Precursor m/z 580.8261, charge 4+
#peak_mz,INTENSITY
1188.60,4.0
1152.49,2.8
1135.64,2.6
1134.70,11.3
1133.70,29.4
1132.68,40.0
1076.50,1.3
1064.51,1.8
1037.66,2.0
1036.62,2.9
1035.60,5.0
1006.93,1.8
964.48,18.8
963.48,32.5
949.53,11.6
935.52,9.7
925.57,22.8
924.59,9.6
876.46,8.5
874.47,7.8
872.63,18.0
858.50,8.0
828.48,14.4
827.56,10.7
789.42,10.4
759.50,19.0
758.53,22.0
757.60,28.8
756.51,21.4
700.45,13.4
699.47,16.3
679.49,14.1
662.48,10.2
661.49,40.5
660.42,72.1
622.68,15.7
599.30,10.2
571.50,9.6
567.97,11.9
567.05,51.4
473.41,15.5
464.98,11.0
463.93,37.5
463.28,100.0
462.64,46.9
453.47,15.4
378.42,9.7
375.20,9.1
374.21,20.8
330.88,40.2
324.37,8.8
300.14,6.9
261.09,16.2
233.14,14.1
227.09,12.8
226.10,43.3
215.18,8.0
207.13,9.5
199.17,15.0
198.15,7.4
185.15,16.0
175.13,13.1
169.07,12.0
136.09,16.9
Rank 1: LYRELNSSPQPYLVPFLKR [near certain]
Mods: none
Molecular formula: C109H170N28O28
Monoisotopic mass: 2319.2739 Da
Explained intensity: 44%
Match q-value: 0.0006
From protein: TATA-box binding protein associated factor 4 (Taf4, E9QAP7)
Residues: 599-617
Taxon: Mus musculus
Observed mass: 2319.275 Da
Interpreted peaks: imm. Y (136.09), y1 (175.13), y5++ (330.88), y9+++ (378.42), y11+++ (453.47), y9++ (567.05), y5 (660.42), y5 isotope (661.49), y11++ (679.49), y13-H2O++ (757.60), y6 (759.50), b6 (789.42), b7-H2O (858.50), y7 (872.63), b7 (876.46), a8 or y16-H2O++ (935.52), b8 (963.48), b8 isotope (964.48), y8 (1035.60), y8 isotope (1036.62), y9 (1132.68), y9 isotope (1133.70), b10 (1188.60)

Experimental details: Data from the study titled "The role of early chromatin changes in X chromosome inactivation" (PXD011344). Species sampled: Mus musculus. The protease used was trypsin. The spectra come from Orbitrap Fusion, and fragmentation was by HCD. Fragments were measured at unit resolution, so match them within 0.5 m/z.